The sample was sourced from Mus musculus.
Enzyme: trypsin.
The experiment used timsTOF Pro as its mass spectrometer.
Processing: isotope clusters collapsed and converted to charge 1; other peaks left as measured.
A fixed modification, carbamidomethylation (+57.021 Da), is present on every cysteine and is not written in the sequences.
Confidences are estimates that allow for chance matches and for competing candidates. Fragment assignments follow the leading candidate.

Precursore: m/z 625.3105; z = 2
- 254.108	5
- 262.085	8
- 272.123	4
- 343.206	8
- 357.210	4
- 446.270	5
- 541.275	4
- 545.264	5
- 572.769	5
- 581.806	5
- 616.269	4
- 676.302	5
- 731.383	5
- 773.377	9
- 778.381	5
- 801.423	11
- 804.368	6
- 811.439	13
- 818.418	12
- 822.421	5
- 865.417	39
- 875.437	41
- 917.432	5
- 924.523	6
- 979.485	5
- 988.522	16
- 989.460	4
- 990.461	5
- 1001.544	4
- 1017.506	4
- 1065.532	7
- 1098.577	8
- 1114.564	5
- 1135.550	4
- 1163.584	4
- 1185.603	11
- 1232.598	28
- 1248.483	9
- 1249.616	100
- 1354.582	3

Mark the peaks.
343.206 is y3 | 731.383 is y6 | 818.418 is y7 | 875.437 is y8 | 988.522 is y9 | 1135.550 is y10 | 262.085 is b2 | 811.439 is y8-CH4SO | 924.523 is y9-CH4SO

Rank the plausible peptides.
NM(+15.99)LGSQM(+15.99)LPAR (90%)

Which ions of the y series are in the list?
y3, y6, y7, y8, y9 and y10.